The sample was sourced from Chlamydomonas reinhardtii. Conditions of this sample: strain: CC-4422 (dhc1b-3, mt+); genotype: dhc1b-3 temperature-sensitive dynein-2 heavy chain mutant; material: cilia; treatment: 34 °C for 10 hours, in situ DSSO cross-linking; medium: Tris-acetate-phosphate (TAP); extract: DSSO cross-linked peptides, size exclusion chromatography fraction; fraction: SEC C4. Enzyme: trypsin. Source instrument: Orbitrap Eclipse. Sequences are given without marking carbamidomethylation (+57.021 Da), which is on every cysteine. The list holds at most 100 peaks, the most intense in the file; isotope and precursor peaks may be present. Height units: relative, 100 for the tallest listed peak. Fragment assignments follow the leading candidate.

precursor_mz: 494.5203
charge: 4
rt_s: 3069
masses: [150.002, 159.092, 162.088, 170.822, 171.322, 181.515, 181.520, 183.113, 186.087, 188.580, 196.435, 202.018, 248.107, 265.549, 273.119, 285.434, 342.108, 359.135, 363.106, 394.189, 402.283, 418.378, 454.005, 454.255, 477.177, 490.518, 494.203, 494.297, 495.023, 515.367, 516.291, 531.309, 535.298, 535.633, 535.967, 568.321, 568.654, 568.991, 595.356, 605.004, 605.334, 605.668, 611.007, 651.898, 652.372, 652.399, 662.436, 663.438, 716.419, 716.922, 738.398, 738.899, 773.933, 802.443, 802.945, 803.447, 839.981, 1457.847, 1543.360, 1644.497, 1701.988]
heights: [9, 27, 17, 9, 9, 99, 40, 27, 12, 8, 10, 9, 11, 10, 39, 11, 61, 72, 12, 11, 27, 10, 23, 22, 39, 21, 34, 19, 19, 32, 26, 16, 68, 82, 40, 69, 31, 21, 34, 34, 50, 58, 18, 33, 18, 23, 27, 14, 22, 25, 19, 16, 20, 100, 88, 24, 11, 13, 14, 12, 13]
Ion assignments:
* 402.28 = y3 +VRK
* 515.37 = y4 +L
* 662.44 = y5 +F
* 595.36 = y9++
* 651.90 = y10++ +L
* 716.42 = y11++ +E
* 773.93 = y12++ +D
* 516.29 = y12+++
* 802.44 = y13++ +G
* 535.30 = y13+++
* 568.32 = y14+++ +V
* 611.01 = y15+++ +Q
* 273.12 = b3 +SGQ
* 535.63 = y13+++ isotope
* 535.97 = y13+++ 2nd isotope
* 568.65 = y14+++ isotope
* 568.99 = y14+++ 2nd isotope
* 652.40 = y10++ isotope
* 663.44 = y5 isotope
* 716.92 = y11++ isotope
* 802.95 = y13++ isotope
* 803.45 = y13++ 2nd isotope
Peptide call: SGQVGDELERELFLVRK
Posterior probability: 99%
Modifications: none
Chemical formula: C86H143N25O28
Precursor error: -0.7 ppm
Explained intensity: 48%
Protein's organism: Chlamydomonas reinhardtii
Order not shown by the fragments: S1-G2, E9-L12, V15-K17